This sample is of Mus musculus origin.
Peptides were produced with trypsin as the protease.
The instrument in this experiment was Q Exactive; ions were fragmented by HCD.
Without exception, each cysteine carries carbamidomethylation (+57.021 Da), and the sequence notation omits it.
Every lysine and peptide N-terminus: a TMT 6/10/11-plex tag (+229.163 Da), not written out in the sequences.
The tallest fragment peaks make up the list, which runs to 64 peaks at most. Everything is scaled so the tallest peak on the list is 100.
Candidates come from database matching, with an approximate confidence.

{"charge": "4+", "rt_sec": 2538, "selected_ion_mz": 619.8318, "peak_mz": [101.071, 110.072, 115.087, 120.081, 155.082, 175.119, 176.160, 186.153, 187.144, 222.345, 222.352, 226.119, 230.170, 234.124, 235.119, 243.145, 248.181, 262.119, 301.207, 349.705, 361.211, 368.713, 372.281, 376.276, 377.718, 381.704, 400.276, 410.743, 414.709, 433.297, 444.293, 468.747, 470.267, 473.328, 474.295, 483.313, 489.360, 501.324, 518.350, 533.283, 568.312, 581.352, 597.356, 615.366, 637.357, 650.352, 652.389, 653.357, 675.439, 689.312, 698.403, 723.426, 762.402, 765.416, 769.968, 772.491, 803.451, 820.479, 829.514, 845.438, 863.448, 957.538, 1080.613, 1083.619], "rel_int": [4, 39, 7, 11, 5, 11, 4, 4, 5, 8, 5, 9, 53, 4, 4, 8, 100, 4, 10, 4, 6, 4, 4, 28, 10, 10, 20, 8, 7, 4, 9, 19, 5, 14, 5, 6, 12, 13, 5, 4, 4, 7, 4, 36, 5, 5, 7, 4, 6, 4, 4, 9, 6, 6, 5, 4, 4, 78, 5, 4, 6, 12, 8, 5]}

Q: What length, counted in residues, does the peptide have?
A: The peptide has 21 residues.

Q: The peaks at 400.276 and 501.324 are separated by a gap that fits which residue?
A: That is a gap of 101.048, so it matches threonine (T) (residue mass 101.048).

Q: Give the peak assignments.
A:
| m/z | ion |
|---|---|
| 101.071 | immonium Q |
| 110.072 | immonium H |
| 120.081 | immonium F |
| 155.082 | int(GP) |
| 175.119 | y1 |
| 226.119 | int(PQ) |
| 230.170 | whole tag |
| 234.124 | int(NF-CO) |
| 235.119 | int(HP) |
| 262.119 | int(NF) |
| 301.207 | b1 |
| 372.281 | a2 |
| 400.276 | b2 |
| 410.743 | y8²⁺ |
| 444.293 | y4 |
| 473.328 | a3 |
| 483.313 | b3-H2O |
| 501.324 | b3 |
| 533.283 | int(PAAHGV) |
| 581.352 | y5 |
| 597.356 | b4-H2O |
| 615.366 | b4 |
| 652.389 | y6 |
| 698.403 | b5-CH4SO |
| 723.426 | y7 |
| 762.402 | b5 |
| 803.451 | y8-NH3 |
| 820.479 | y8 |
| 845.438 | b6-H2O |
| 863.448 | b6 |
| 957.538 | y9 |

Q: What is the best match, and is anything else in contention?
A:
* AVTNM[Oxidation]TLNFGPQHPAAHGVLR - firm

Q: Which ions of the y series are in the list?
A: y1, y4, y5, y6, y7, y8 and y9.

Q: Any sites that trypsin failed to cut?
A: Missed cleavages: none.

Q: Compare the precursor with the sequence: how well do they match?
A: The deviation from the calculated m/z of 619.8325 is -1.1 ppm.